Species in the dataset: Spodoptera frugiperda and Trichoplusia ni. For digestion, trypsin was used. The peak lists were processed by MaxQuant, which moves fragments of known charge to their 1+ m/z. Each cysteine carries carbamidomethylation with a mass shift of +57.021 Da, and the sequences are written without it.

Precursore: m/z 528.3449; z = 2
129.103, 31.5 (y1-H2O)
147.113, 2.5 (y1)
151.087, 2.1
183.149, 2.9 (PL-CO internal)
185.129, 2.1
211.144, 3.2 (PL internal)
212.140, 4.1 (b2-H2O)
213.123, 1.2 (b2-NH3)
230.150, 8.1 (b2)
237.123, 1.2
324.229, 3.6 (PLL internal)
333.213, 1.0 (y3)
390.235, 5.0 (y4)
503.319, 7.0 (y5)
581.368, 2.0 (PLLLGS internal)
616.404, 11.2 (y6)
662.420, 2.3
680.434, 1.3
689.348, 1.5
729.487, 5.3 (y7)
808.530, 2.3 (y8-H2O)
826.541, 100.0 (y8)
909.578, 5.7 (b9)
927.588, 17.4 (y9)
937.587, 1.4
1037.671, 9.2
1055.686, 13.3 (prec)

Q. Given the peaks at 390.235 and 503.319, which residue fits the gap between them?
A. Measured gap 113.084 versus residue mass 113.084: a match to leucine or isoleucine (L/I).

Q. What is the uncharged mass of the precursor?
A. The calculation (m/z − 1.00728) × 2 returns 1054.675 Da.

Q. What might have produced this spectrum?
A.
  KTPLLLGSVK - firm

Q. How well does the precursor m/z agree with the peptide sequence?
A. The error is +0.2 ppm relative to the theoretical m/z of 528.3448.

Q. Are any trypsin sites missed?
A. 1: after K1.